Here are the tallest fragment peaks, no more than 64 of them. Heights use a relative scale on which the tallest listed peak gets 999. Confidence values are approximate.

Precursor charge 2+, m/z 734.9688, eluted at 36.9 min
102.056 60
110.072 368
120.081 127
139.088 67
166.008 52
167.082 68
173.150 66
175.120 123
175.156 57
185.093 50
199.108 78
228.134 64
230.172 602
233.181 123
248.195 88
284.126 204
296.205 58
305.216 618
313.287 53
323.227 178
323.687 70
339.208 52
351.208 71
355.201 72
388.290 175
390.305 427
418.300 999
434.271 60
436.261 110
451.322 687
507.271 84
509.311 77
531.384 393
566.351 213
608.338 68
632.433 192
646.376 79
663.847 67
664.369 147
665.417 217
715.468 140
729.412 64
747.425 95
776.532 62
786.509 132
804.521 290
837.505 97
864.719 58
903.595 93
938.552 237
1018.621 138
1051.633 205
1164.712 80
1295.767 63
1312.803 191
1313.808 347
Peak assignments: 451.32 y1 +K[TMTpro]; 566.35 y2 +D; 665.42 y3 +V; 837.51 y5 +TA; 938.55 y6 +T; 1051.63 y7 +I; 418.30 b1 +[TMTpro]-I; 531.38 b2 +I; 632.43 b3 +T; 804.52 b5 +TA; 903.60 b6 +V; 1018.62 b7 +D; 715.47 b4-H2O; 786.51 b5-H2O; 390.31 a1; 305.22 cleaved tag
Suggested sequence: [TMTpro]-IITTAVDK[TMTpro]
Certainty: 0.99
Runners-up: none
Modifications: a TMTpro tag on the N-terminus and a TMTpro tag on K8; Precursor mass error: +4.9 ppm; Source protein: Uridine-cytidine kinase-like 1 (Uckl1, Q91YL3); Protein positions: 503-510; Taxon: Mus musculus; Order not shown by the fragments: T4-A5

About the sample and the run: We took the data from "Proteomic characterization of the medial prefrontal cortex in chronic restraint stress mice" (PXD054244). Organism of origin: Mus musculus. Experimental condition: material: medial prefrontal cortex. Digest: trypsin. Recorded on Orbitrap Fusion Lumos.